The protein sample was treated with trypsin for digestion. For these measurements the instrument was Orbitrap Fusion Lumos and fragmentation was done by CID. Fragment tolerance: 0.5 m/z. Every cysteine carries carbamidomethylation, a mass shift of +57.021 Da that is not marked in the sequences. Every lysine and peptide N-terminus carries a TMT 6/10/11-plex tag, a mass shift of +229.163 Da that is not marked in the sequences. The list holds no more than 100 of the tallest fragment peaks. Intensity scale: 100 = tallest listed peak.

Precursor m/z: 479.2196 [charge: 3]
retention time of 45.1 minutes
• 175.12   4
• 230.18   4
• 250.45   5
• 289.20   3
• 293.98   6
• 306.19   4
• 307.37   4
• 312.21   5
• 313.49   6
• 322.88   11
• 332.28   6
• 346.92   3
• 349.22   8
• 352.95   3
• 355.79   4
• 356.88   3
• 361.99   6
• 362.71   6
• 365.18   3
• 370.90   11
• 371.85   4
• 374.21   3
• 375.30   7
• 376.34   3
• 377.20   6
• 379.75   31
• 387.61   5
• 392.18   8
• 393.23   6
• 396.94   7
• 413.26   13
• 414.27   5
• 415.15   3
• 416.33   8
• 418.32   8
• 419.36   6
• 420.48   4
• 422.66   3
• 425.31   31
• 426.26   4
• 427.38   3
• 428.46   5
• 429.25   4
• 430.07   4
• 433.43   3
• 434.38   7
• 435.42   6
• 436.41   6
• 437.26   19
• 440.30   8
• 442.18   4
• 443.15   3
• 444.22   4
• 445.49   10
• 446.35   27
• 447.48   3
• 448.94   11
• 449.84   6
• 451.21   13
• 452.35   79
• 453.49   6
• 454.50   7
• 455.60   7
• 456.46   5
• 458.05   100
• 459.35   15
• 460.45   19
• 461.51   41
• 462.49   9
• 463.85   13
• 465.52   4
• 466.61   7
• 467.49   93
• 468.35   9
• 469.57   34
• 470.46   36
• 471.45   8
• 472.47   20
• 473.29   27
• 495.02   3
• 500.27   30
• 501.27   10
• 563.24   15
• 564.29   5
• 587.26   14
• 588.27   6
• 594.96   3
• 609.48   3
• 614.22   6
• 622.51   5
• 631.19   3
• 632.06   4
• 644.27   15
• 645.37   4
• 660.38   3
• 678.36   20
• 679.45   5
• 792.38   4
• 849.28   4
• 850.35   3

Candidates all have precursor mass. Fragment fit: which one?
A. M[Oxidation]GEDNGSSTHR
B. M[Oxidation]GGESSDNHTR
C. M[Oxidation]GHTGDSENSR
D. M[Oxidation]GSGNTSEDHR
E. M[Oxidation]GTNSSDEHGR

Answer: A

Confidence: 99%
Fragment matches: 175.12 is y1, 312.21 is y2, 413.26 is y3, 500.27 is y4, 587.26 is y5, 644.27 is y6, 322.88 is y6 2+, 379.75 is y7 2+, 437.26 is y8 2+, 377.20 is b1, 563.24 is b3, 678.36 is b4, 792.38 is b5, 849.28 is b6, 425.31 is b6 2+, 370.90 is y7-H2O 2+, 349.22 is a1, 416.33 is b6-H2O 2+ or b2-H2O, 473.29 is p-H2O 3+, 414.27 is y3 isotope, 501.27 is y4 isotope, 564.29 is b3 isotope, 588.27 is y5 isotope, 645.37 is y6 isotope, 679.45 is b4 isotope